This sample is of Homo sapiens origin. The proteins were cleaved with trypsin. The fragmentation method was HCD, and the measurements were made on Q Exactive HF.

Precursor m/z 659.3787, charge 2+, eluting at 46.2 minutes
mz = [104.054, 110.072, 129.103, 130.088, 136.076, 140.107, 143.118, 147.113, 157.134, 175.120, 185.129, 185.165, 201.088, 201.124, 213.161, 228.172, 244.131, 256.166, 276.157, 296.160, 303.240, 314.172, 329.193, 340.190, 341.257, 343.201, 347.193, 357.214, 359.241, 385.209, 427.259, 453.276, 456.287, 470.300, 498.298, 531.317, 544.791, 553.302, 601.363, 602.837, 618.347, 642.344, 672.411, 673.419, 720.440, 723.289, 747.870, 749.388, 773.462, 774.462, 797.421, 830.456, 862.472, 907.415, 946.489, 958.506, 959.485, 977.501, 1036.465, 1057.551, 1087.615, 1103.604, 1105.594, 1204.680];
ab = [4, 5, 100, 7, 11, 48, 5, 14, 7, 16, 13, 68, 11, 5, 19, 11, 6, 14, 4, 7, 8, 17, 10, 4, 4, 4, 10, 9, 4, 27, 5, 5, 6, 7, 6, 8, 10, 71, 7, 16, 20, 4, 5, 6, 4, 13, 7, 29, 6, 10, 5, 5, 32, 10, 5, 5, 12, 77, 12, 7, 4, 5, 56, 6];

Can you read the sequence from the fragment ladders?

The precursor appears at m/z 659.3787 with charge 2+; its neutral mass is 1316.743 Da.

y ladder, read from the C-terminal end, beginning with water plus a proton (19.018):
y1 147.113: +128.095 = K
y2 276.157: +129.044 = E
y3 347.193: +71.036 = A
y ion 531.317: +184.124 = a gap that could be A + L/I
y ion 618.347: +87.030 = S
y ion 749.388: +131.041 = M
y ion 862.472: +113.084 = L/I
y ion 977.501: +115.029 = D
y ion 1105.594: +128.093 = K
Final y -> MH+: 212.16 = a gap that could be L/I + V

The b series is read from the N-terminus and starts from a proton (1.007):
b2 213.161: +212.154 = a gap that could be L/I + V
b3 341.257: +128.096 = K
b4 456.287: +115.030 = D

That gives [gap 212.154]KDLMS[gap 184.124]AEK; these steps do not settle the rest. L stands for leucine or isoleucine, which have the same mass.

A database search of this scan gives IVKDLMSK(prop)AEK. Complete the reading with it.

- IV: calculated 212.152, observed 212.154
- K(prop): calculated 184.121, observed 184.124
Whole peptide: calculated 1316.737 Da, measured 1316.743.

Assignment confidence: high
Annotation: 104.054 (immonium M) | 129.103 (y1-H2O) | 130.088 (y1-NH3) | 147.113 (y1) | 185.165 (a2) | 201.088 (int. AE) | 213.161 (b2) | 228.172 (int. VK) | 244.131 (int. KD) | 256.166 (int. K(prop)A) | 276.157 (y2) | 341.257 (b3) | 343.201 (int. VKD) | 347.193 (y3) | 357.214 (int. KDL) | 385.209 (int. K(prop)AE) | 456.287 (b4) | 531.317 (y4) | 544.791 (y9-NH3²⁺) | 553.302 (y9²⁺) | 602.837 (y10²⁺) | 618.347 (y5) | 749.388 (y6) | 862.472 (y7) | 959.485 (y8-H2O) | 977.501 (y8) | 1105.594 (y9)